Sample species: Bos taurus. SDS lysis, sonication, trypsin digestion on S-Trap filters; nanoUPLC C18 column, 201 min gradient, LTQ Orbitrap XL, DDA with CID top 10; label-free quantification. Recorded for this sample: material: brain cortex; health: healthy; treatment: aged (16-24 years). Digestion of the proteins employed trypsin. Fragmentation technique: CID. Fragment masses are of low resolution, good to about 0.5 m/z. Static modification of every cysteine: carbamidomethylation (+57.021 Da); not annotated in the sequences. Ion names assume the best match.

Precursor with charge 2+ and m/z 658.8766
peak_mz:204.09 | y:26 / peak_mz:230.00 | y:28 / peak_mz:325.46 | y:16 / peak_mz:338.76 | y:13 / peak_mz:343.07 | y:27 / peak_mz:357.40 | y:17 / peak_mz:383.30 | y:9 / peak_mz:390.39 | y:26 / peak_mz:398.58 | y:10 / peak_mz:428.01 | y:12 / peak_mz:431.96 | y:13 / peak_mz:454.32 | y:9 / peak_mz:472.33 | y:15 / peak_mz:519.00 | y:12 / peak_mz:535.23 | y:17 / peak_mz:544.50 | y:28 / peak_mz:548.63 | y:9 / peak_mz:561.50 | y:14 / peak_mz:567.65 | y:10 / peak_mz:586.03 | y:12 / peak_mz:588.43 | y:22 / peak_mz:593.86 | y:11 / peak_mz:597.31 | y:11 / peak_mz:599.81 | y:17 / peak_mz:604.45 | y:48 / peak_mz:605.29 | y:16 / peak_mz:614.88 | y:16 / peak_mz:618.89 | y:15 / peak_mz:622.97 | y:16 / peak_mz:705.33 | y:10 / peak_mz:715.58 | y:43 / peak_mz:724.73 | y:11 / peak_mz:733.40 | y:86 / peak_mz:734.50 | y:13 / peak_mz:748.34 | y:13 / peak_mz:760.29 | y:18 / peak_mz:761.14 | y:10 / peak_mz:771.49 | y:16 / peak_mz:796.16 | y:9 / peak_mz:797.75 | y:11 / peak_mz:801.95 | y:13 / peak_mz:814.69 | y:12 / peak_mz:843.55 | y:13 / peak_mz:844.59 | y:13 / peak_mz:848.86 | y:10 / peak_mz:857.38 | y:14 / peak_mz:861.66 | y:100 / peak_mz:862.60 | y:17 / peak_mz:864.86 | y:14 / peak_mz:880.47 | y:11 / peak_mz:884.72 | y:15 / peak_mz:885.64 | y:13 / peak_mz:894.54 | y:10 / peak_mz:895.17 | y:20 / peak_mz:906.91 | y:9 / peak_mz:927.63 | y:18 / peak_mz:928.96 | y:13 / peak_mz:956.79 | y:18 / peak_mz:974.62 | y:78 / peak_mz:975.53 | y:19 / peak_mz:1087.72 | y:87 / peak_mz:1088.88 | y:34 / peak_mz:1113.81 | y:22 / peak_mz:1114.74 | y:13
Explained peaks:
mz,ion
861.66,y_8
1087.72,y_10
733.40,y_7
974.62,y_9
604.45,y_6
1088.88,y_10 13C
230.00,b_2
544.50,y_10^2
343.07,b_3
204.09,y_2
390.39,y_4
1113.81,b_10
975.53,y_9 13C
927.63,b_8
862.60,y_8 13C
605.29,y_6 13C
1114.74,b_10 13C
734.50,y_7 13C
843.55,y_8-18
814.69,b_7
Ranking:
1) TQLLKETIGEGK 0.99
Elemental formula: C57H101N15O20; Monoisotopic mass: 1315.7347 Da; Error: +3.0 ppm; Explained intensity: 54%; Protein match: Myelin-oligodendrocyte glycoprotein (MOG, P55803); Position in protein: 97-108; Observed mass: 1315.739 Da